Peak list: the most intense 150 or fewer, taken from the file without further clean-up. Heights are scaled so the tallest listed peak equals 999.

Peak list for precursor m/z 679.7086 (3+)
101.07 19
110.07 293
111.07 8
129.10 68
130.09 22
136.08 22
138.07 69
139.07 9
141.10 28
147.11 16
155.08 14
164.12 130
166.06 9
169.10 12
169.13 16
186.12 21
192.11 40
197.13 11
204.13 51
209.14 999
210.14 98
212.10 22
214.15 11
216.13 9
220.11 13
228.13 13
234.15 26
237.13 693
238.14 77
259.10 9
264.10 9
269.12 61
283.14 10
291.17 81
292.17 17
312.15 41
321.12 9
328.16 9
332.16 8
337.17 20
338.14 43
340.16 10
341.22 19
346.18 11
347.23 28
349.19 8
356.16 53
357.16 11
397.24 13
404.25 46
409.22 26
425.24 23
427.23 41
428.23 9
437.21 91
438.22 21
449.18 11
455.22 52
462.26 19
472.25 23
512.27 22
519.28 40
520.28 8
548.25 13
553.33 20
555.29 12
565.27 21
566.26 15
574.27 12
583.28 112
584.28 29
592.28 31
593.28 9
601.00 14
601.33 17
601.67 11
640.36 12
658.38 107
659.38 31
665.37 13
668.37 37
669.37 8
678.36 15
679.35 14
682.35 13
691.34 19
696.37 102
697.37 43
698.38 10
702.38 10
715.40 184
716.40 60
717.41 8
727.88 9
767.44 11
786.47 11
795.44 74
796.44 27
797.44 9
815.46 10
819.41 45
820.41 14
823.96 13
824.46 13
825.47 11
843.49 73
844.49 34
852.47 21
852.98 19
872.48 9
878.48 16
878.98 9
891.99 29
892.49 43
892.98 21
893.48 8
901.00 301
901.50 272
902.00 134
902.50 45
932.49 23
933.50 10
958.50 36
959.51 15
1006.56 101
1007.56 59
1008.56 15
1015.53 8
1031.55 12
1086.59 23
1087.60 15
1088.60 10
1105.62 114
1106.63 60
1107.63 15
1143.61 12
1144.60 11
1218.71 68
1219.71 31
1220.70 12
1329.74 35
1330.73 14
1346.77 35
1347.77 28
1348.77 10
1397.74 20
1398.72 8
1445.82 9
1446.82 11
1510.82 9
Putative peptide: HVPGGGSVQIVYK[Carbamidomethyl]PVDLSK (low, 50%) / HVPGGGSVQIVYKPVD[Carbamidomethyl]LSK (very low, 20%) / something unlisted (very low, 30%)
The doubt is over which residue is modified.
Precursor neutral mass: 2036.104 Da
Assigned peaks for the leading candidate: {"101.07": "imm Q", "110.07": "imm H", "111.07": "imm H 13C", "129.10": "y1-H2O", "130.09": "y1-NH3", "136.08": "imm Y", "147.11": "y1", "155.08": "int(PG)", "169.13": "int(VP-CO)", "197.13": "int(VP)", "209.14": "a2", "210.14": "a2 13C", "212.10": "int(PGG)", "216.13": "y2-H2O", "228.13": "int(VQ)", "234.15": "y2", "237.13": "b2", "238.14": "b2 13C", "259.10": "int(GGGS)", "269.12": "int(PGGG)", "312.15": "int(PVD)", "337.17": "b8-H2O++", "341.22": "int(VQI)", "346.18": "b8++", "347.23": "y3", "349.19": "int(YK[Carbamidomethyl])", "356.16": "int(PGGGS)", "357.16": "int(PGGGS) 13C", "425.24": "int(PVDL)", "455.22": "int(PGGGSV)", "462.26": "y4", "512.27": "int(PVDLS)", "574.27": "b7-H2O", "592.28": "b7", "593.28": "b7 13C", "601.00": "y17+++", "601.33": "y17+++ 13C", "601.67": "y17+++ 13C2", "640.36": "y6-H2O", "658.38": "y6", "659.38": "y6 13C", "665.37": "y11-NH3++", "819.41": "b9", "820.41": "b9 13C", "823.96": "y15++", "824.46": "y15++ 13C", "825.47": "y7-H2O", "843.49": "y7", "844.49": "y7 13C", "852.47": "y16++", "852.98": "y16++ 13C", "891.99": "y17-H2O++", "892.49": "y17-NH3++", "892.98": "y17-NH3++ 13C", "893.48": "y17-NH3++ 13C2", "901.00": "y17++", "901.50": "y17++ 13C", "902.00": "y17++ 13C2", "902.50": "y17++ 13C3", "932.49": "b10", "933.50": "b10 13C", "1006.56": "y8", "1007.56": "y8 13C", "1008.56": "y8 13C2", "1031.55": "b11", "1105.62": "y9", "1106.63": "y9 13C", "1107.63": "y9 13C2", "1218.71": "y10", "1219.71": "y10 13C", "1220.70": "y10 13C2", "1329.74": "y11-NH3", "1330.73": "y11-NH3 13C", "1346.77": "y11", "1347.77": "y11 13C", "1348.77": "y11 13C2", "1445.82": "y12", "1446.82": "y12 13C"}

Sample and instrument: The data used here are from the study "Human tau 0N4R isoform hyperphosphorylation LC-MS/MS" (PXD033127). Sample organism: Homo sapiens. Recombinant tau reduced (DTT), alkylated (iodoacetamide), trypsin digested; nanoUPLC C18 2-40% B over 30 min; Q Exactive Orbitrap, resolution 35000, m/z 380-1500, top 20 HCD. Digest: trypsin. The experiment used Q Exactive as its mass spectrometer.